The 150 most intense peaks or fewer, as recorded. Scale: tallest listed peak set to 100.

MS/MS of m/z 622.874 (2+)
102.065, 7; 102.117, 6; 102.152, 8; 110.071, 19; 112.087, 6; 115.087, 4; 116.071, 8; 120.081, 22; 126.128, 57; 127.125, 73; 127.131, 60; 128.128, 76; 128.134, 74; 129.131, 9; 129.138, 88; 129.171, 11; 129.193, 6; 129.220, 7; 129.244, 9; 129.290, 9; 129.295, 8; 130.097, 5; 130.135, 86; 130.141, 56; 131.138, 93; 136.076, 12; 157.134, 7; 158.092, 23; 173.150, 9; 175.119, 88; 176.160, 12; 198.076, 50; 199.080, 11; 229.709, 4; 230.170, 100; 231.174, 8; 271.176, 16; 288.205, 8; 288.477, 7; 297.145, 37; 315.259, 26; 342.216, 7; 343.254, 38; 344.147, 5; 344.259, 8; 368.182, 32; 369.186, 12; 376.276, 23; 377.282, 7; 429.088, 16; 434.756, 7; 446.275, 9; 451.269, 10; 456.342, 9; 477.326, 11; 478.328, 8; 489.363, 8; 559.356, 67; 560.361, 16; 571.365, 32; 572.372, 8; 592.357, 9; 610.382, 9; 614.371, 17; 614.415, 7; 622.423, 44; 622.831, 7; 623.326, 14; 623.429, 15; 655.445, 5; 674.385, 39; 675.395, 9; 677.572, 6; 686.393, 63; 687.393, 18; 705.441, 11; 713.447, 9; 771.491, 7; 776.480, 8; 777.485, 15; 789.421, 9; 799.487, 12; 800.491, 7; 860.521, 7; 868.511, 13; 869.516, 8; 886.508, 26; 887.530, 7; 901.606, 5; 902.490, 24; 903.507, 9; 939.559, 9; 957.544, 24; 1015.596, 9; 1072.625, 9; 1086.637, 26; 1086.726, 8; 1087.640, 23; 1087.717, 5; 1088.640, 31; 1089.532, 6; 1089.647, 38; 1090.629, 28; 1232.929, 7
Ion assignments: 175.119 is y(1) +R, 288.205 is y(2) +L, 446.275 is y(4) +SA, 559.356 is y(5) +L, 674.385 is y(6) +D, 902.490 is y(8) +LD, 343.254 is b(1) +[TMT6plex]-L, 456.342 is b(2) +L, 571.365 is b(3) +D, 686.393 is b(4) +D, 799.487 is b(5) +L, 886.508 is b(6) +S, 957.544 is b(7) +A, 158.092 is y(1)-NH3, 271.176 is y(2)-NH3, 342.216 is y(3)-NH3, 315.259 is a(1), 344.147 is int LDD, 112.087 is imm. R-NH3, 230.170 is tag ion, 126.128 is reporter ion, 127.125 is reporter ion, 127.131 is reporter ion, 128.128 is reporter ion, 128.134 is reporter ion, 129.131 is reporter ion, 129.138 is reporter ion, 130.135 is reporter ion, 130.141 is reporter ion, 131.138 is reporter ion, 231.174 is tag ion 13C, 344.259 is b(1) 13C, 560.361 is y(5) 13C, 572.372 is b(3) 13C, 687.393 is b(4) 13C, 800.491 is b(5) 13C
Proposed peptide: [TMT6plex]-LLDDLSALR [very high, 99%]
Modified residues: a TMT 6/10/11-plex tag on the N-terminus
Molecular formula: C52[13C]4H98N13[15N]O17
Calculated monoisotopic mass: 1243.7339 Da
Intensity explained: 61%
Bond coverage: 8 of 8
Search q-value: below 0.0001
From protein: Nuclear mitotic apparatus protein 1 (Numa1, F1LW91)
Species: Rattus norvegicus
Measured neutral mass: 1243.733 Da
Order not shown by the fragments: none

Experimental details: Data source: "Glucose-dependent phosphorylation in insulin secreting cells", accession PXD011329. Sample organism: Rattus norvegicus. RIPA lysis, TCEP reduction, iodoacetamide alkylation, methanol/chloroform precipitation, trypsin/LysC digestion, TMT10plex labelling and pooling, TiO2 phosphopeptide enrichment; nano RP-LC MS/MS on an LTQ Orbitrap Elite with C18 PepMap columns. Proteolysis: trypsin. The instrument was LTQ Orbitrap Elite.